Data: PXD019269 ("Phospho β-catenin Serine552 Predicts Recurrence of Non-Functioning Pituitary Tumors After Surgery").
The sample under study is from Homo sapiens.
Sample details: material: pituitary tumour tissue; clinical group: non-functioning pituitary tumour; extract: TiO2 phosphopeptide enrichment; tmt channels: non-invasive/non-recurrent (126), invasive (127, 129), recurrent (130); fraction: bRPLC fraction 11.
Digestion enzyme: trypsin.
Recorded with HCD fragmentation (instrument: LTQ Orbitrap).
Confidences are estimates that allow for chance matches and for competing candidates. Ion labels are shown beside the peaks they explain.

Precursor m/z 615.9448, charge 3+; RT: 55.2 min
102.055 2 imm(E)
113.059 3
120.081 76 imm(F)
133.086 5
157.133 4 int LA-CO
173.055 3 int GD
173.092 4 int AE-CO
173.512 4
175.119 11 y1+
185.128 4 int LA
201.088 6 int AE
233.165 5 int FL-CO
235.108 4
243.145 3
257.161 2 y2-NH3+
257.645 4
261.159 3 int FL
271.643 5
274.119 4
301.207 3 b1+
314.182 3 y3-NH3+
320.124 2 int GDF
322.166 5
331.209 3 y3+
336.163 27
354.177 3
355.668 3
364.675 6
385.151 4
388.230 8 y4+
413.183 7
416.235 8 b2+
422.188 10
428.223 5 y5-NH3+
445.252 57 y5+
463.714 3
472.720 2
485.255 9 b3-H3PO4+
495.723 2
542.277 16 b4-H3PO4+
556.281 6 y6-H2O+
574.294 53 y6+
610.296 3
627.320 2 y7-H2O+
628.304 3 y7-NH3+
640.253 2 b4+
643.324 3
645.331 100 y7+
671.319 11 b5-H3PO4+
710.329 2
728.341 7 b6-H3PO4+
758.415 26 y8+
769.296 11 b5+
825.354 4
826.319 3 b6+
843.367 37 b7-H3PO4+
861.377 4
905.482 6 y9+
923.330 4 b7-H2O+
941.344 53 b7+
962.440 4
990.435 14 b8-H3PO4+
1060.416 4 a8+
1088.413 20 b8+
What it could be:
1) [TMT6plex]-ADS[Phospho]GEGDFLAEGGGVR (0.99)
PTMs: a TMT 6/10/11-plex tag on the N-terminus and phosphorylation on S3 | Calculated mass: 1844.8145 Da | Intensity explained: 83% | Cleavages seen: 13 of 15 | Protein: Fibrinogen alpha chain (FGA, P02671) | Protein positions: 20-35 | Organism: Homo sapiens